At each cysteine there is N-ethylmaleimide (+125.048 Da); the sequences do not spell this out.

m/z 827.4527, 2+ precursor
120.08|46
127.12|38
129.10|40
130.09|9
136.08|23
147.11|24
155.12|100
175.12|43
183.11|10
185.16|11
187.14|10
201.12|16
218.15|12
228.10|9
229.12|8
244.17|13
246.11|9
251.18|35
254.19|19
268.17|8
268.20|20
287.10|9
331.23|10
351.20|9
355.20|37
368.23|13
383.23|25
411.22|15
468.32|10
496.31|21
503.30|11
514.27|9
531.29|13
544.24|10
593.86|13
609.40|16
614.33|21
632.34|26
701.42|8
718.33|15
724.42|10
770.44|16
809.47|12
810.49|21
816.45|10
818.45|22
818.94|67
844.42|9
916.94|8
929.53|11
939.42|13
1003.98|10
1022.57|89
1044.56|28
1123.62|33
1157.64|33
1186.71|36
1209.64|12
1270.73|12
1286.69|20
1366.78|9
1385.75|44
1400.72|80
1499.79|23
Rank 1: (+26.02)-KVNYTPDYVFLLR
ID confidence: likely
Marked peaks: {"b(1)": 155.12, "y(8)": 1022.57, "y(11)": 1400.72, "p-NH3++": 818.94, "immonium F": 120.08, "y(1)": 175.12, "a(1)": 127.12, "y(9)": 1123.62, "b(5)": 632.34, "immonium Y": 136.08, "y(12)": 1499.79, "p-H2O++": 818.45, "b(5)-H2O": 614.33, "y(6)": 810.49, "y(10)": 1286.69, "b(2)": 254.19, "b(4)": 531.29, "b(3)": 368.23, "a(4)": 503.30, "b(7)": 844.42, "b(3)-NH3": 351.20, "b(4)-NH3": 514.27}

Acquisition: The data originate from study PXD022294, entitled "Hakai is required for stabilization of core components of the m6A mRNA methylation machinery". Sample source (organism): Drosophila melanogaster. The proteins had been digested by trypsin. Spectra from Q Exactive Plus, fragmentation method HCD.